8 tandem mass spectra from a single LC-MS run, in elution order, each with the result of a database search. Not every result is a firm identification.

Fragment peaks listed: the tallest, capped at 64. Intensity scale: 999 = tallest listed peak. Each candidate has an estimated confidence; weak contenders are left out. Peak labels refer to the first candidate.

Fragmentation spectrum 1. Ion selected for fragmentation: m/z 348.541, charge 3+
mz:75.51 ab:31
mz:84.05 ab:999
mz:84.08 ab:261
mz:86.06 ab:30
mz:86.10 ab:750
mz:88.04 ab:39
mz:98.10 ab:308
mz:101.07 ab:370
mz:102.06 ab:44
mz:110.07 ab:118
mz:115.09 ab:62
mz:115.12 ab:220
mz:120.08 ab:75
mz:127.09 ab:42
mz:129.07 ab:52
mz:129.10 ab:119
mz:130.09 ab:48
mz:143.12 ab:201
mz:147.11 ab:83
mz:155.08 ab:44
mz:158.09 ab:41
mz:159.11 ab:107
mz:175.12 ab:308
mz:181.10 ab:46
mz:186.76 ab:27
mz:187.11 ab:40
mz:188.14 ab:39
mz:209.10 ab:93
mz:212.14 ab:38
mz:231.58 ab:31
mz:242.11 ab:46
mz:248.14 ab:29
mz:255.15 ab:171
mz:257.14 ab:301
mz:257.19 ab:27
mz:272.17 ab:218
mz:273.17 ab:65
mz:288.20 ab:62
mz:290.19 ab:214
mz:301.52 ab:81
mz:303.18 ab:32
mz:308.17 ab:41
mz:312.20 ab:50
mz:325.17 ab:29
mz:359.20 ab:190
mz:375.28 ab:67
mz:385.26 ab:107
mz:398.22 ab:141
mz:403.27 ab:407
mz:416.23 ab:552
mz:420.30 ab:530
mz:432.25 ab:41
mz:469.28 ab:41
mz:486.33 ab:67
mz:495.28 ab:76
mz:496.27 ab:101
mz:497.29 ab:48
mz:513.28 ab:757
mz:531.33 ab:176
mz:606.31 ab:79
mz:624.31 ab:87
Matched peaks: 175.12 y1 +R, 272.17 y2 +P, 359.20 y3 +S, 416.23 y4 +G, 513.28 y5 +P, 257.14 y5++, 290.19 b2 +K[+14.0157]F, 403.27 b3 +L, 531.33 b4 +Q, 158.09 y1-NH3, 255.15 y2-NH3, 398.22 y4-H2O, 248.14 y5-H2O++, 624.31 y6-NH3, 385.26 b3-H2O, 115.12 a1, 375.28 a3, 127.09 PG-CO internal, 155.08 PG internal, 242.11 PGS internal, 84.05 Imm-Q-NH3, 86.10 Imm-L/I, 101.07 Imm-Q, 120.08 Imm-F
Interpretation: K[+14.0157]FLQPGSPR
Probability: 0.90
Alternative assignments: -
Calculated monoisotopic mass: 1042.5924 Da; Bond coverage: 7 of 8

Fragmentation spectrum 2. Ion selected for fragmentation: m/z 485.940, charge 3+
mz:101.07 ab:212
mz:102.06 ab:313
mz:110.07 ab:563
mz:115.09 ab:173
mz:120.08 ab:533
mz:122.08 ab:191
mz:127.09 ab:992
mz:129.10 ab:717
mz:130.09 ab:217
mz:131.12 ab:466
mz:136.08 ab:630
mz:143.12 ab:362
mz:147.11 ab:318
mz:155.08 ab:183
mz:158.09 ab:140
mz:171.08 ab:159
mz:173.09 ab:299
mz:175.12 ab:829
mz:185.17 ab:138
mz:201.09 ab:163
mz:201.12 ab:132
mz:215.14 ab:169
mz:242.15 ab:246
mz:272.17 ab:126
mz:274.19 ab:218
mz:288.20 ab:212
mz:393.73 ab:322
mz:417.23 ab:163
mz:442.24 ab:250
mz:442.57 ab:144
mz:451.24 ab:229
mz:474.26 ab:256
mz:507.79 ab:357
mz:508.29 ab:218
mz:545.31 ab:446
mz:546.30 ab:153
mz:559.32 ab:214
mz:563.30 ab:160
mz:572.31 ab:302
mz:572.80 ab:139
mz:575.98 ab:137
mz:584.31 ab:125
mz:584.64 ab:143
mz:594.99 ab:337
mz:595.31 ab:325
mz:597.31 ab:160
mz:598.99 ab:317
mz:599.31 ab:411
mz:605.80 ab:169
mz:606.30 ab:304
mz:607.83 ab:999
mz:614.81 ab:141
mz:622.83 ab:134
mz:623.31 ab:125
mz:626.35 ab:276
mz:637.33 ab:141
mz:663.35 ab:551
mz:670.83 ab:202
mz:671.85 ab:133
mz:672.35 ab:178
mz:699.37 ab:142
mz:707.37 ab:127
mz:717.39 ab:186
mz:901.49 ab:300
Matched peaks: 175.12 y1 +R, 417.23 y3 +NQ, 545.31 y4 +K, 901.49 y7 +D[+14.0157]NI, 451.24 y7++, 507.79 y8++ +I, 572.31 y9++ +E, 607.83 y10++ +A, 671.85 y11++ +Q, 242.15 b2 +LQ, 158.09 y1-NH3, 442.24 y7-H2O++, 563.30 y9-H2O++, 599.31 y10-NH3++, 663.35 y11-NH3++, 101.07 Imm-Q, 102.06 Imm-E, 672.35 y11++ M+1
Interpretation: LQAEID[+14.0157]NIKNQR
Probability: 0.40
Alternative assignments: LQAEIDNIK[+14.0157]NQR - 0.30; another sequence or form - 0.30
The peaks do not settle the modification site.

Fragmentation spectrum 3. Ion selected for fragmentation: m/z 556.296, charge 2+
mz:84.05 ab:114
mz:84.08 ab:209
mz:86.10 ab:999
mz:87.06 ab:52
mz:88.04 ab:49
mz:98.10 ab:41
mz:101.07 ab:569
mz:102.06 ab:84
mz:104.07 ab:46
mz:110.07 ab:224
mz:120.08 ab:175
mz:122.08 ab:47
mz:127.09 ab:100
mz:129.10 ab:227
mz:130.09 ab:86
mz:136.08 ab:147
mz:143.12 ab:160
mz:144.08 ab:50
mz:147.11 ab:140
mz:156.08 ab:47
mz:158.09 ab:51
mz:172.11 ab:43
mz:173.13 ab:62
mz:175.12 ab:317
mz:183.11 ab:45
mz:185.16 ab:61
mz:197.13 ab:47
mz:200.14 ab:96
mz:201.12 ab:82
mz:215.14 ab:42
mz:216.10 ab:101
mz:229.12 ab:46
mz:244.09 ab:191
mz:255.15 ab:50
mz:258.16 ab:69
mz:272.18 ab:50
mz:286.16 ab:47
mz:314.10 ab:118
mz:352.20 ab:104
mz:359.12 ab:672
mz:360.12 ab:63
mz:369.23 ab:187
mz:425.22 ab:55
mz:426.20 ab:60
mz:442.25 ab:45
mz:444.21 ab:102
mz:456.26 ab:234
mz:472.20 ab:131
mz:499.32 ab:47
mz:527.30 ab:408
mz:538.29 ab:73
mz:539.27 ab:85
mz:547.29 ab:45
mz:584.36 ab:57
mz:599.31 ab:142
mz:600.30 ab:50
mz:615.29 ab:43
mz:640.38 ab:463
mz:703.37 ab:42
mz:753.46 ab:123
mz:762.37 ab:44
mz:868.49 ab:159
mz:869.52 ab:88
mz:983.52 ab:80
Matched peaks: 175.12 y1 +R, 272.18 y2 +P, 369.23 y3 +P, 456.26 y4 +S, 527.30 y5 +A, 640.38 y6 +L, 753.46 y7 +I, 868.49 y8 +D, 983.52 y9 +D, 244.09 b2 +[+57.0215]-AD, 359.12 b3 +D, 472.20 b4 +I, 158.09 y1-NH3, 255.15 y2-NH3, 352.20 y3-NH3, 101.07 a1, 216.10 a2, 444.21 a4, 547.29 p-H2O++, 201.12 DI-CO internal, 229.12 DI internal, 86.10 Imm-L/I, 88.04 Imm-D
Interpretation: [+57.0215]-ADDILASPPR
Probability: 0.90
Alternative assignments: -
Calculated monoisotopic mass: 1110.5669 Da; Bond coverage: 9 of 9

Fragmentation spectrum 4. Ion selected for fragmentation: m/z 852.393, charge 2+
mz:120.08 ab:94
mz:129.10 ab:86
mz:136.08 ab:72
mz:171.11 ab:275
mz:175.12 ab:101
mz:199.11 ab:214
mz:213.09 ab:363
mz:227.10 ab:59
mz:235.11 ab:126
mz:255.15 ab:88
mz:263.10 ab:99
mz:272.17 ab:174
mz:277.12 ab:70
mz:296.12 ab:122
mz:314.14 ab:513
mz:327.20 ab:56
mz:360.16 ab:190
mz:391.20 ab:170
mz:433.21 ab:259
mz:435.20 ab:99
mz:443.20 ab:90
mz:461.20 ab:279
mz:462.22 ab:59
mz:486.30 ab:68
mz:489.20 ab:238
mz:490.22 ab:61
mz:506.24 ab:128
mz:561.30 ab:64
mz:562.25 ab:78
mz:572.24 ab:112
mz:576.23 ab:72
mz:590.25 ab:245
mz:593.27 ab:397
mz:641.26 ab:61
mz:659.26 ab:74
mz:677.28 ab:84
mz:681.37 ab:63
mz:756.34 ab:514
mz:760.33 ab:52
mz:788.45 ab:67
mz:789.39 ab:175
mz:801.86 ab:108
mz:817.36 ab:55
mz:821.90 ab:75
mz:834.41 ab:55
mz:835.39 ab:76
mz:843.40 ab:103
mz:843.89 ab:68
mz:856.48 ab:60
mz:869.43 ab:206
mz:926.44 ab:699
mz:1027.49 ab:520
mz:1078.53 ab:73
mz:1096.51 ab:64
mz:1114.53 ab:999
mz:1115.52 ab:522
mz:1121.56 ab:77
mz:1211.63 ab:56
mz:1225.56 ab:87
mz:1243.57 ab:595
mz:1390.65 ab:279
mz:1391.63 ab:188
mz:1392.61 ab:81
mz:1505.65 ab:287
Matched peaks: 175.12 y1 +R, 272.17 y2 +P, 435.20 y3 +M[+31.9898], 506.24 y4 +A, 593.27 y5 +S, 756.34 y6 +Y, 869.43 y7 +L, 926.44 y8 +G, 1027.49 y9 +T, 1114.53 y10 +S, 1243.57 y11 +E, 1390.65 y12 +F, 1505.65 y13 +D, 801.86 y14++ +P, 199.11 b2 +TP, 314.14 b3 +D, 461.20 b4 +F, 590.25 b5 +E, 677.28 b6 +S, 255.15 y2-NH3, 1096.51 y10-H2O, 1225.56 y11-H2O, 296.12 b3-H2O, 443.20 b4-H2O, 572.24 b5-H2O, 659.26 b6-H2O, 760.33 b7-H2O, 171.11 a2, 433.21 a4, 562.25 a5, 213.09 PD internal, 235.11 DF-CO internal, 263.10 DF internal, 277.12 FE internal, 360.16 PDF internal, 489.20 PDFE internal, 576.23 PDFES internal, 120.08 Imm-F, 136.08 Imm-Y
Interpretation: TPDFESTGLYSAM[+31.9898]PR
Probability: 0.90
Alternative assignments: -
Calculated monoisotopic mass: 1702.7509 Da; Bond coverage: 14 of 14

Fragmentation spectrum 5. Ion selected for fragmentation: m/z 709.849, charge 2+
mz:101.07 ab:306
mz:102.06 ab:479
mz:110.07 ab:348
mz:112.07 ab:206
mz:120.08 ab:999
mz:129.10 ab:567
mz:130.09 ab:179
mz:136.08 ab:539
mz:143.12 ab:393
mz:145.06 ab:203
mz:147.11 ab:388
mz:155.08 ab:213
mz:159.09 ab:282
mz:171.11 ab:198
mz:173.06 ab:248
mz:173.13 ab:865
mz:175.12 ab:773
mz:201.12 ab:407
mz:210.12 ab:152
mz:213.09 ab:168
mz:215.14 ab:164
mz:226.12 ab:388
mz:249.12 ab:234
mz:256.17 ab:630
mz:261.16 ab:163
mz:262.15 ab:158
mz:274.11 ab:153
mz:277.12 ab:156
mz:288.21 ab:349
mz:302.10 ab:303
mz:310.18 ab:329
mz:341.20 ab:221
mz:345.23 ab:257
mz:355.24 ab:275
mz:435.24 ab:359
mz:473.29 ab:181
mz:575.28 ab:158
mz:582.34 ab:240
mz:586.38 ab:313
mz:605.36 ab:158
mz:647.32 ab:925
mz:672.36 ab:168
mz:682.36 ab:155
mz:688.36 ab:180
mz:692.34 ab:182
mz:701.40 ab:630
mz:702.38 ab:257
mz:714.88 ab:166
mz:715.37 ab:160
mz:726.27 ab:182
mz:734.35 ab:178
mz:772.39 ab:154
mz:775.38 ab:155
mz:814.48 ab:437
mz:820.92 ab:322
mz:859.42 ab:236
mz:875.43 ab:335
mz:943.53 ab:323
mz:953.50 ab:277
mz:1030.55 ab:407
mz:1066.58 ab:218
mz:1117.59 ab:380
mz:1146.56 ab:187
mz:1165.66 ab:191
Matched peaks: 175.12 y1 +R, 288.21 y2 +I, 435.24 y3 +M[+15.9949], 859.42 y6 +NYF, 201.12 b2 +SL, 173.13 a2, 120.08 Imm-F, 136.08 Imm-Y
Interpretation: SLSGSGANYFM[+15.9949]IR
Probability: 0.40
Alternative assignments: another sequence or form - 0.60

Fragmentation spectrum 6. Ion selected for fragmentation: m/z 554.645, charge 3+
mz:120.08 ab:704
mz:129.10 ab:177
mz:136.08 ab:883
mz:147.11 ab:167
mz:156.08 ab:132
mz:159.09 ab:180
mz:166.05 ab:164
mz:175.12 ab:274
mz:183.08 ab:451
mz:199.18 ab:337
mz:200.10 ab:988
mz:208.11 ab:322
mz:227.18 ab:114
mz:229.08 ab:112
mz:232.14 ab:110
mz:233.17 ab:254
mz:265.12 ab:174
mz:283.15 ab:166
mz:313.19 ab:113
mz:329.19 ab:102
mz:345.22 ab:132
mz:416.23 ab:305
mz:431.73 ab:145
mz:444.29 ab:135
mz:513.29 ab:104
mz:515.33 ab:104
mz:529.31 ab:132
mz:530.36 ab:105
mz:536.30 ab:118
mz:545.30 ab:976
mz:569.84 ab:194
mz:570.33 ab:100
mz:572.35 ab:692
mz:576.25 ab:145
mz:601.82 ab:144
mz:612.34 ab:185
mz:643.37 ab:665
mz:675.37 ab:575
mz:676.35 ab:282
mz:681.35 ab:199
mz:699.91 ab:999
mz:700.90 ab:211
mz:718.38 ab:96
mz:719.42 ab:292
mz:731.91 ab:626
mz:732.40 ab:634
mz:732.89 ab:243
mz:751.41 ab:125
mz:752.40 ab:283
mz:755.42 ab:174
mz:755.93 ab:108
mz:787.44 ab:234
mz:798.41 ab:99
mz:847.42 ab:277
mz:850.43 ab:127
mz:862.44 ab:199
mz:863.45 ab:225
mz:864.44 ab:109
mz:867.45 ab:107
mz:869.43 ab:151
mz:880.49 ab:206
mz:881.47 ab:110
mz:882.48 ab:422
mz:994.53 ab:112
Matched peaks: 175.12 y1 +R, 329.19 y3 +GP, 416.23 y4 +S, 529.31 y5 +L, 676.35 y6 +M[+15.9949], 545.30 y10++, 601.82 y11++ +L, 675.37 y12++ +F, 731.91 y13++ +I, 200.10 b2 +AQ, 313.19 b3 +I, 798.41 y8-CH4SO, 513.29 y10-CH4SO++, 569.84 y11-CH4SO++, 643.37 y12-CH4SO++, 699.91 y13-CH4SO++, 183.08 b2-NH3, 120.08 Imm-F
Interpretation: AQIFLK[+28.0313]AADM[+15.9949]LSGPR
Probability: 0.85
Alternative assignments: another sequence or form - 0.15
Calculated monoisotopic mass: 1660.8971 Da; Bond coverage: 9 of 14

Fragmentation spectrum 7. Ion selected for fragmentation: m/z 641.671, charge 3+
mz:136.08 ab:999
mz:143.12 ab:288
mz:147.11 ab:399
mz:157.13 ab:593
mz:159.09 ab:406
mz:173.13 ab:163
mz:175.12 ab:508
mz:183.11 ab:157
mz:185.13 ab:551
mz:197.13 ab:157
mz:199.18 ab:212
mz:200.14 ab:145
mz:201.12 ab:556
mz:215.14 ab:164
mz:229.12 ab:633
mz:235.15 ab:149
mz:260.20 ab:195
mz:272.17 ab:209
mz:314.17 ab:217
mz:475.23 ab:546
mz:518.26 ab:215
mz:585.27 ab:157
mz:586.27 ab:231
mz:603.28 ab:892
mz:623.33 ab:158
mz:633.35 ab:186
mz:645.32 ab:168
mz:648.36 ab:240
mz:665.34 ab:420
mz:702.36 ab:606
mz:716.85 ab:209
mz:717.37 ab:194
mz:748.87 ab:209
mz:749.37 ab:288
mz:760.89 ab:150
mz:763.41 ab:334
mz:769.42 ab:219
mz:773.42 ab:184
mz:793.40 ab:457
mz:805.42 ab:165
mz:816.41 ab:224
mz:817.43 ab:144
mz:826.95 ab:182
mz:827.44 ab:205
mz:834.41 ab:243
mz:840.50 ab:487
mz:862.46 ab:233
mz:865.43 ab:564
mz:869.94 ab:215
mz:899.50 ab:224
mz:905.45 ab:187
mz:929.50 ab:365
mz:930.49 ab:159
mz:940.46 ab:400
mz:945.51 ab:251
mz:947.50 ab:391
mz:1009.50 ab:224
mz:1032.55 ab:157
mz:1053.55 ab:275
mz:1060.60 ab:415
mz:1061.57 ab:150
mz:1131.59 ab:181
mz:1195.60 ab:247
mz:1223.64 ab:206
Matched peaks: 147.11 y1 +K, 260.20 y2 +L, 1009.50 y8, 1195.60 y9 +W, 748.87 y12++ +SDV, 805.42 y13++ +I, 869.94 y14++ +E, 905.45 y15++ +A, 185.13 b2 +LA, 314.17 b3 +E, 862.46 y7-H2O, 157.13 a2, 159.09 Imm-W, 749.37 y12++ M+1
Interpretation: LAEISDVWEEM[+15.9949]K[+14.0157]TTLK
Probability: 0.55
Alternative assignments: LAEISDVWEE[+14.0157]M[+15.9949]KTTLK - 0.20; LAEISDVWE[+14.0157]EM[+15.9949]KTTLK - 0.10; another sequence or form - 0.15
The peaks do not settle the modification site.

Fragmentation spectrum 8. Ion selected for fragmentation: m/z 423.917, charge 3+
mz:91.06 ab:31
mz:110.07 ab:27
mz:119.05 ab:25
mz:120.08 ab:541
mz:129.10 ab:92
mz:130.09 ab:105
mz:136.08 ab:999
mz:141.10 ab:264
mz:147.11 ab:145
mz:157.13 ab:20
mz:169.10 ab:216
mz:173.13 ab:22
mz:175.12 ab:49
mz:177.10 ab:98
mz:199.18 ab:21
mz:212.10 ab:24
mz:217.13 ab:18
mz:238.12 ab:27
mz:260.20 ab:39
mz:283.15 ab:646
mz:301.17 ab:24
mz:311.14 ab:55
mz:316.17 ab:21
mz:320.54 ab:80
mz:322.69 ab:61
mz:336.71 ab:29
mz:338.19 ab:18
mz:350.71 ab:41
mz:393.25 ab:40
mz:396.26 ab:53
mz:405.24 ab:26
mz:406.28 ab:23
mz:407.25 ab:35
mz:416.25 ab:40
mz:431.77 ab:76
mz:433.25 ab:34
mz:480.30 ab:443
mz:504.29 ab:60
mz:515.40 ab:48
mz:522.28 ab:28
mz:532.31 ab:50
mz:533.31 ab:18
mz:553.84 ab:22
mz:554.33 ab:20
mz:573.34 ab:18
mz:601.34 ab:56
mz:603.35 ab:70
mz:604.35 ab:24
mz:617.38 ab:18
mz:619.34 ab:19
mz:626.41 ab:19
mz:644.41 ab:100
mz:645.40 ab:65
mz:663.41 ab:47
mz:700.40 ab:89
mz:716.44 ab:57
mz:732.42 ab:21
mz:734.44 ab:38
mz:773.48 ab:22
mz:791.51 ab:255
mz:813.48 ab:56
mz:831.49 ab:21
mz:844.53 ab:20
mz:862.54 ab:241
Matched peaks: 147.11 y1 +K, 260.20 y2 +L, 515.40 y4 +K[+28.0313]V, 791.51 y6 +FE, 396.26 y6++, 862.54 y7 +A, 431.77 y7++, 480.30 y8++ +P, 320.54 y8+++, 553.84 y9++ +F, 311.14 b2 +YF, 129.10 y1-H2O, 130.09 y1-NH3, 844.53 y7-H2O, 283.15 a2, 141.10 PA-CO internal, 169.10 PA internal, 316.17 FPA internal, 433.25 FEK[+28.0313] internal, 504.29 AFEK[+28.0313] internal, 532.31 FEK[+28.0313]V internal, 601.34 PAFEK[+28.0313] internal, 700.40 PAFEK[+28.0313]V internal, 120.08 Imm-F, 136.08 Imm-Y
Interpretation: YFPAFEK[+28.0313]VLK
Probability: 0.85
Alternative assignments: another sequence or form - 0.15
Calculated monoisotopic mass: 1268.7169 Da; Bond coverage: 7 of 9

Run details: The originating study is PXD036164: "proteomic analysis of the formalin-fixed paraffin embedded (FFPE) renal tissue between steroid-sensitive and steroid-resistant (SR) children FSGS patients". This one is from Homo sapiens. Sample details: material: kidney biopsy, formalin-fixed paraffin-embedded; clinical group: focal segmental glomerulosclerosis (children). Enzyme used for proteolysis: trypsin. Fragmentation was carried out by HCD, with Q Exactive HF as the instrument.